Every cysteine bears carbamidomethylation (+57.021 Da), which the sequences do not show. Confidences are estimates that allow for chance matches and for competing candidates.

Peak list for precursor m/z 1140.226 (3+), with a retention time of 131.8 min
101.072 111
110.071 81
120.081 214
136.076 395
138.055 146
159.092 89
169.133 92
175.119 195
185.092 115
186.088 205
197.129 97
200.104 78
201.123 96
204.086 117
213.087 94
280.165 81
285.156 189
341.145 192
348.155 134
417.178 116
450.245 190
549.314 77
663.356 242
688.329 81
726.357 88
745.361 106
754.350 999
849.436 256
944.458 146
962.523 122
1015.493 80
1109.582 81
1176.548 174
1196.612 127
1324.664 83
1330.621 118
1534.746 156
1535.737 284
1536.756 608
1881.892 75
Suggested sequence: [Carbamyl]-AAYSYRPGPGGGPGPAAGAALPDQSFLWNVFQR
How sure: 0.30
Fragment ions:
175.119 → y1+ +R
450.245 → y3+ +FQ
549.314 → y4+ +V
663.356 → y5+ +N
849.436 → y6+ +W
962.523 → y7+ +L
1109.582 → y8+ +F
1196.612 → y9+ +S
1324.664 → y10+ +Q
1536.756 → y12+ +PD
1535.737 → y30++
186.088 → b2+ +[Carbamyl]-AA
185.092 → PD-CO internal
200.104 → AAG internal
213.087 → PD internal
341.145 → PDQ internal
688.329 → PDQSFL internal
101.072 → immonium Q
120.081 → immonium F
136.076 → immonium Y
159.092 → immonium W

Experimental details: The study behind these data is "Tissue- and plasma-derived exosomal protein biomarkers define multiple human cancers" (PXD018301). The study's record names Homo sapiens and Mus musculus. The sample: strain: Pan02 (pancreatic cancer cell line); material: exosomes from cell culture supernatant; extract: sequential ultracentrifugation, tryptic digest. Digestion enzyme: trypsin. The technique used to fragment the peptides was HCD.